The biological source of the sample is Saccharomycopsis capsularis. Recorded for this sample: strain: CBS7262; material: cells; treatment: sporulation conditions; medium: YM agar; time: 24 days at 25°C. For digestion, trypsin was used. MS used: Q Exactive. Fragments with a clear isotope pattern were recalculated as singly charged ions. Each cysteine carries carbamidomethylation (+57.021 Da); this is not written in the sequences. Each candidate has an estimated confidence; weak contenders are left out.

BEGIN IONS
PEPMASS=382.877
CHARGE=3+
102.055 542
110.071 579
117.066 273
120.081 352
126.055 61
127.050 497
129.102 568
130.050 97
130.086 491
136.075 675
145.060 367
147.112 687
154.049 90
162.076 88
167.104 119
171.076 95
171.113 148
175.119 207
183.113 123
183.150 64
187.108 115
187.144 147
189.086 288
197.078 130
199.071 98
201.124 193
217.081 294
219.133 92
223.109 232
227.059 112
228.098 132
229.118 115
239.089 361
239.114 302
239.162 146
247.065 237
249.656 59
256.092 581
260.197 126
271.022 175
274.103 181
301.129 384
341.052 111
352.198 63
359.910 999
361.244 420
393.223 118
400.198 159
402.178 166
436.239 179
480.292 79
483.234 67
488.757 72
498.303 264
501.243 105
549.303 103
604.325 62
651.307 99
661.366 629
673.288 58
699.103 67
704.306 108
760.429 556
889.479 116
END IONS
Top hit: IGSEVYHTLK
Probability: 99%
PTMs: none; Formula: C52H83N13O16; Theoretical neutral mass: 1145.6081 Da; From protein: phosphopyruvate hydratase (DASC09_020680, A0AAV5QIS0); Protein positions: 185-194
Peaks accounted for:
147.112 → y1
136.075 → imm. Y
661.366 → y5
256.092 → int. GSE-H2O
110.071 → imm. H
129.102 → y1-H2O
760.429 → y6
102.055 → imm. E
130.086 → y1-NH3
361.244 → y3
498.303 → y4
274.103 → int. GSE
436.239 → y7-H2O 2+
402.178 → int. YHT
400.198 → int. VYH
171.113 → b2
260.197 → y2
889.479 → y7
501.243 → int. VYHT
480.292 → y4-H2O
488.757 → y8 2+
352.198 → int. HTL
249.656 → y4 2+